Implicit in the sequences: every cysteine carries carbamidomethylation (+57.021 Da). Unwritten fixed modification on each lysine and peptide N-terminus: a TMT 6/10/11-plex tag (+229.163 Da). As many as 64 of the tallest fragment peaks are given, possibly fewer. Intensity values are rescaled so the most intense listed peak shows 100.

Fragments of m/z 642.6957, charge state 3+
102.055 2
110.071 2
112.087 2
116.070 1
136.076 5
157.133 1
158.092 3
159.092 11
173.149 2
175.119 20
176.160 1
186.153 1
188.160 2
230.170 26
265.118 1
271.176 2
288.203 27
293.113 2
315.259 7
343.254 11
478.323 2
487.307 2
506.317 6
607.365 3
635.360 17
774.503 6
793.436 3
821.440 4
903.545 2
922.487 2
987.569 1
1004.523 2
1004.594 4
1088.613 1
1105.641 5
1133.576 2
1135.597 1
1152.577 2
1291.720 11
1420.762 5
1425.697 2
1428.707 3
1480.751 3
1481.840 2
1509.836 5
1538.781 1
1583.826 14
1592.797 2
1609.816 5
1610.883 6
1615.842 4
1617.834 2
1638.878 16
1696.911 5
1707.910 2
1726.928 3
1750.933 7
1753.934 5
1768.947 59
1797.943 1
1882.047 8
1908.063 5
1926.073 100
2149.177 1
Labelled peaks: 175.119: y1 +R | 288.203: y2 +L | 774.503: y4 +KE | 903.545: y5 +E | 1004.594: y6 +T | 1105.641: y7 +T | 1291.720: y8 +W | 1420.762: y9 +E | 1583.826: y10 +Y | 343.254: b1 +L | 506.317: b2 +Y | 635.360: b3 +E | 821.440: b4 +W | 922.487: b5 +T | 1152.577: b7 +TE | 1509.836: b8 +K | 1638.878: b9 +E | 158.092: y1-NH3 | 271.176: y2-NH3 | 987.569: y6-NH3 | 1088.613: y7-NH3 | 315.259: a1 | 478.323: a2 | 607.365: a3 | 1481.840: a8 | 1610.883: a9 | 1926.073: p | 265.118: internal YE-CO | 293.113: internal YE | 487.307: internal EK | 102.055: immonium E | 112.087: immonium R-NH3 | 136.076: immonium Y | 159.092: immonium W | 230.170: tag ion
Proposed peptides:
  LYEWTTEKELR [0.99]
Mods: only the fixed ones
Error: -0.6 ppm
Intensity explained: 71%
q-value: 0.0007
Source protein: DNA damage-binding protein 1 (DDB1, Q16531)
Taxon: Homo sapiens
Residues whose order the peaks leave open: none

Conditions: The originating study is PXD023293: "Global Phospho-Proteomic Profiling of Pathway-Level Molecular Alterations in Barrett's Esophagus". The sample was prepared from Homo sapiens. Sample details: material: esophageal biopsy; multiplexed: Barrett's esophagus, paired adjacent normal and non-Barrett's control biopsies. Protease for the digest: trypsin. Instrument: Q Exactive HF-X. The software merged each recognised isotope cluster into one peak at charge 1.